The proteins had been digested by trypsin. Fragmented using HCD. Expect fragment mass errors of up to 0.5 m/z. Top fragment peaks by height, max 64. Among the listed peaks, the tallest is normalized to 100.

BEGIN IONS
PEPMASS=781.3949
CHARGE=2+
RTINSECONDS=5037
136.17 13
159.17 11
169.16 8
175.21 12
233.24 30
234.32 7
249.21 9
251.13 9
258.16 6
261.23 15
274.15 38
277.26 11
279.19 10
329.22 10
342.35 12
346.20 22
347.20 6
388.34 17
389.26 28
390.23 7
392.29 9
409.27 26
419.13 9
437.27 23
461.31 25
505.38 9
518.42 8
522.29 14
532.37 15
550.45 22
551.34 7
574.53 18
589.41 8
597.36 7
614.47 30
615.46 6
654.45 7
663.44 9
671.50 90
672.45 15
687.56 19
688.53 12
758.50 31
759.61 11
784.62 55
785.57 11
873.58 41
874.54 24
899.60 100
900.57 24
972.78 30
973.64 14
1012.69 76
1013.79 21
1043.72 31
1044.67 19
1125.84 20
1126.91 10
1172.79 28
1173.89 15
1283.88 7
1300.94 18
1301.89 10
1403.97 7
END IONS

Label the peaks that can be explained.
175.21 → y1
388.34 → y4
614.47 → y6
671.50 → y7
784.62 → y8
899.60 → y9
1012.69 → y10
1125.84 → y11
1403.97 → y13
159.17 → b2
274.15 → b3
437.27 → b4
550.45 → b5
663.44 → b6
597.36 → y6-NH3
654.45 → y7-NH3
532.37 → b5-H2O
873.58 → b8-H2O
409.27 → a4
522.29 → a5
136.17 → imm(Y)
551.34 → b5 isotope
615.46 → y6 isotope
672.45 → y7 isotope
785.57 → y8 isotope
874.54 → b8-H2O isotope
900.57 → y9 isotope
1013.79 → y10 isotope
1126.91 → y11 isotope

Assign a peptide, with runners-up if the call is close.
SADYLIDLGPEGGVR
Probability correct: 98%

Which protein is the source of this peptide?
UvrABC system protein A (uvrA, Q46577), residues 935 to 949.

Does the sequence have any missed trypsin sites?
The peptide contains none.

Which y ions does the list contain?
y1, y4, y6, y7, y8, y9, y10, y11 and y13.